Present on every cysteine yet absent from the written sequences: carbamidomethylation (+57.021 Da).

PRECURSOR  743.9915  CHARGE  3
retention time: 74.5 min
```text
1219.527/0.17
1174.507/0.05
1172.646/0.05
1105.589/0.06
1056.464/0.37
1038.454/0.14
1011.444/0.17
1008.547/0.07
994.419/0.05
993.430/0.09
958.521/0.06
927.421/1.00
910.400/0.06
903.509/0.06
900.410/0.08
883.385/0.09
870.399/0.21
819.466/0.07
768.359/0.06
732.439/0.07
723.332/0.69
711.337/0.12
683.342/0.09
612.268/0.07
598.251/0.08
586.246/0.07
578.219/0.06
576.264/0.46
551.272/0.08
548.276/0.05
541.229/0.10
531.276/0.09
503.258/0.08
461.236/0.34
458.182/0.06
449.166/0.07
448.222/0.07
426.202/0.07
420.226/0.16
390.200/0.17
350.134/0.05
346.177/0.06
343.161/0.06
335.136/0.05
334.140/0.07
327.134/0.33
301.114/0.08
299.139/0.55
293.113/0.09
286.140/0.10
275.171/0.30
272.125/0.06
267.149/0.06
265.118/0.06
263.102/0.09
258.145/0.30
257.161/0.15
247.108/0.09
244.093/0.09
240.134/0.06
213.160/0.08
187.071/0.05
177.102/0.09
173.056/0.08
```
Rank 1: YYVDGLGDQYEGFFDADQK - 99%
Mods: none | Molecular formula: C102H136N22O35
Peaks accounted for:
275.171 → y2 +QK
390.200 → y3 +D
461.236 → y4 +A
576.264 → y5 +D
723.332 → y6 +F
870.399 → y7 +F
927.421 → y8 +G
1056.464 → y9 +E
1219.527 → y10 +Y
327.134 → b2 +YY
426.202 → b3 +V
541.229 → b4 +D
598.251 → b5 +G
711.337 → b6 +L
768.359 → b7 +G
883.385 → b8 +D
1011.444 → b9 +Q
1174.507 → b10 +Y
257.161 → y2-H2O
258.145 → y2-NH3
910.400 → y8-NH3
1038.454 → y9-H2O
993.430 → b9-H2O
994.419 → b9-NH3
299.139 → a2
683.342 → a6
173.056 → int. DG
187.071 → int. EG
244.093 → int. DQ
263.102 → int. FD
265.118 → int. YE-CO
272.125 → int. VDG
286.140 → int. DGL
293.113 → int. YE
301.114 → int. GDQ
334.140 → int. EGF
343.161 → int. DGLG
350.134 → int. YEG
449.166 → int. FDAD

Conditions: The sample was taken from Segatella baroniae B14. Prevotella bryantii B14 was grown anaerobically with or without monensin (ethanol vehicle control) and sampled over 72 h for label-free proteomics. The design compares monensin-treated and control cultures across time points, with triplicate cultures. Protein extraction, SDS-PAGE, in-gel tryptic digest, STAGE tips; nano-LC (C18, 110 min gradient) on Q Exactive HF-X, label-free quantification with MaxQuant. Recorded for this sample: strain: B14; material: cells; medium: M2-B. Enzyme used for proteolysis: trypsin. Fragmentation mode: HCD.